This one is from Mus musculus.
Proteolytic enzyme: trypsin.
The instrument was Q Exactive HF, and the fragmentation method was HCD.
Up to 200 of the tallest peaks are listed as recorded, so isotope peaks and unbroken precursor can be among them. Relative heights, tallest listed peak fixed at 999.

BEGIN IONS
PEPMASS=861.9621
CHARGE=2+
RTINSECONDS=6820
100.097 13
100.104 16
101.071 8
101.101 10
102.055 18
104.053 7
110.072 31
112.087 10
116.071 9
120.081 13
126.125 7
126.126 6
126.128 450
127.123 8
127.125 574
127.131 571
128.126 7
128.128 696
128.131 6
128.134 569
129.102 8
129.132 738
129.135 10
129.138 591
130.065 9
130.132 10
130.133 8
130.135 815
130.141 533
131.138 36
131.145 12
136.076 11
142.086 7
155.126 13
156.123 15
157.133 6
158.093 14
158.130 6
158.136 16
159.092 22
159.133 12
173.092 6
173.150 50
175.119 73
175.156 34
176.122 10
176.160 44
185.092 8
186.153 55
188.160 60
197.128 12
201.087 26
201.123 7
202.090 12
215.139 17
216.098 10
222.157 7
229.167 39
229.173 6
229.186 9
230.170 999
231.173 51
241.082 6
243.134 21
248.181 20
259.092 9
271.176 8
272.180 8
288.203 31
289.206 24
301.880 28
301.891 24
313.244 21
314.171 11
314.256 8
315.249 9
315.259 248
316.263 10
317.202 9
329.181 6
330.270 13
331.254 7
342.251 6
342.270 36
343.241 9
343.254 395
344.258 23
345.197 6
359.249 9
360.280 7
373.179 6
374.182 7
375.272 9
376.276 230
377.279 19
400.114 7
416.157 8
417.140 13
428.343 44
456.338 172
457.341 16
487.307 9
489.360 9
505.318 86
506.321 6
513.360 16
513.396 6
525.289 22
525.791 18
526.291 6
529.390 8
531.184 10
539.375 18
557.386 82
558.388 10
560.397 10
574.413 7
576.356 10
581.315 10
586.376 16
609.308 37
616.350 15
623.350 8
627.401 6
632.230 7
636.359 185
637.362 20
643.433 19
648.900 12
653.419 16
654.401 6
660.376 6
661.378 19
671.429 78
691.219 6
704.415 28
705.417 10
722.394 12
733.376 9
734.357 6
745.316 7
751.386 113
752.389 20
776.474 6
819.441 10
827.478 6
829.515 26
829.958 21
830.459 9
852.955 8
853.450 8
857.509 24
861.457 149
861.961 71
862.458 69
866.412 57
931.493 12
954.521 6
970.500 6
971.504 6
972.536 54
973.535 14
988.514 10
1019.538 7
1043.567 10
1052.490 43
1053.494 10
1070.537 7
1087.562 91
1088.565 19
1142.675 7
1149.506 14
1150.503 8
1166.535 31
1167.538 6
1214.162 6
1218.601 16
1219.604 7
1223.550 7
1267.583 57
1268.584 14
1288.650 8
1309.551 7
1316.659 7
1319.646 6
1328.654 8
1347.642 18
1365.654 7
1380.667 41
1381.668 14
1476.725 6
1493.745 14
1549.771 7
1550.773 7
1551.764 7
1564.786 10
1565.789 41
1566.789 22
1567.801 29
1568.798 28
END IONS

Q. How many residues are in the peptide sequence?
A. It has 10 residues.

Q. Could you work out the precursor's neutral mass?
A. The neutral mass is 1721.910 Da, from (m/z − 1.00728) × 2.

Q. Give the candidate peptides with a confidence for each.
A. [TMT6plex]-IITNWDDMEK[TMT6plex]
Confidence in the match: very strong, 99%

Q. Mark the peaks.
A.
230.170,whole tag
130.135,reporter
129.132,reporter
128.128,reporter
129.138,reporter
127.125,reporter
127.131,reporter
128.134,reporter
130.141,reporter
126.128,reporter
343.254,b1
315.259,a1
376.276,y1
636.359,y3
456.338,b2
751.386,y4
1087.562,b7
505.318,y2
557.386,b3
671.429,b4
861.961,precursor++
862.458,precursor++ 13C
866.412,y5
1267.583,y8
972.536,b6
231.173,whole tag 13C
428.343,a2
1052.490,y6
1380.667,y9
131.138,reporter
1166.535,y7
829.515,a5
857.509,b5
344.258,b1 13C
159.092,imm(W)
752.389,y4 13C
637.362,y3 13C
643.433,a4
377.279,y1 13C
1088.565,b7 13C
102.055,imm(E)
1347.642,b9
539.375,b3-H2O
215.139,internal IT
653.419,b4-H2O
1218.601,b8
457.341,b2 13C
1149.506,y7-NH3
1268.584,y8 13C
1381.668,y9 13C
973.535,b6 13C
417.140,internal WDD
197.128,internal IT-H2O
131.145,reporter
129.135,reporter
531.184,internal NWDD
216.098,internal TN
130.132,reporter
558.388,b3 13C
1053.494,y6 13C
316.263,a1 13C
487.307,y2-H2O
733.376,y4-H2O
359.249,y1-NH3
127.123,reporter
416.157,internal NWD
529.390,a3
852.955,precursor-H2O++
1150.503,y7-NH3 13C
130.133,reporter
853.450,precursor-H2O++ 13C
1219.604,b8 13C
126.125,reporter
1070.537,b7-NH3
128.126,reporter
104.053,imm(M)
1167.538,y7 13C
654.401,b4-NH3
128.131,reporter
1319.646,a9
329.181,internal ITN
506.321,y2 13C
734.357,y4-NH3
954.521,b6-H2O
126.126,reporter

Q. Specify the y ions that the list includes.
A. y1, y2, y3, y4, y5, y6, y7, y8 and y9.